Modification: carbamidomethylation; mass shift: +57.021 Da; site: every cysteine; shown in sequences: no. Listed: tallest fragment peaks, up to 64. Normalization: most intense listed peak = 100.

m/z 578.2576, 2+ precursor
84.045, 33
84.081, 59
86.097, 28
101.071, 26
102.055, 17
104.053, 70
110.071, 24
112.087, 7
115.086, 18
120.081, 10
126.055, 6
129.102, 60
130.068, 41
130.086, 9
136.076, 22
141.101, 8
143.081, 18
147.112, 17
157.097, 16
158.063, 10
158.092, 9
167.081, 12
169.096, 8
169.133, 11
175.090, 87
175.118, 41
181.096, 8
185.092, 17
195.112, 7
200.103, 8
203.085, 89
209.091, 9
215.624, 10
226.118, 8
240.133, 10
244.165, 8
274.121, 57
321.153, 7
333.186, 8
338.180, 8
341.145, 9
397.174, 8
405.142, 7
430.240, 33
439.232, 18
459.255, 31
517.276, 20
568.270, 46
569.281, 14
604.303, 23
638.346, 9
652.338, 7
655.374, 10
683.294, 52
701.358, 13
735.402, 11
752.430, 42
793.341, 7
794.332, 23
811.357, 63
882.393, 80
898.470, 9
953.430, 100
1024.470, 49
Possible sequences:
- MAAAQDETYR: firm, 99%
Formula: C47H74N14O18S | Backbone bonds with an ion: 9 of 9 | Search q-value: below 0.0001 | Source protein: Spectrin beta chain (MEDL_33066, A0A8S3SNE2) | Position in protein: 1205-1214
Assigned peaks: [(84.045, "imm(E-H2O)"), (101.071, "imm(Q)"), (102.055, "imm(E)"), (104.053, "imm(M)"), (112.087, "imm(R-NH3)"), (115.086, "int(AA-CO)"), (136.076, "imm(Y)"), (143.081, "int(AA)"), (158.092, "y1-NH3"), (175.090, "a2"), (175.118, "y1"), (200.103, "int(AQ)"), (203.085, "b2"), (274.121, "b3"), (321.153, "y2-NH3"), (338.180, "y2"), (397.174, "y6-H2O++"), (439.232, "y3"), (568.270, "y4"), (683.294, "y5"), (793.341, "y6-H2O"), (794.332, "y6-NH3"), (811.357, "y6"), (882.393, "y7"), (953.430, "y8"), (1024.470, "y9")]
Probably co-isolated: M[+15.9949]EQPPVPNTK/2 at m/z 578.79, with y1 147.112, b3 405.142, y4 459.255, y6 655.374, y7 752.430

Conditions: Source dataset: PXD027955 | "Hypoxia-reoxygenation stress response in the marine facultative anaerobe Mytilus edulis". Material from Mytilus edulis was analysed. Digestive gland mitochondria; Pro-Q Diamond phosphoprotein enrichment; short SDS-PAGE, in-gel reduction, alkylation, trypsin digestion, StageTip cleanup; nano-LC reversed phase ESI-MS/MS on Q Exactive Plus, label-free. The proteins were cleaved with trypsin.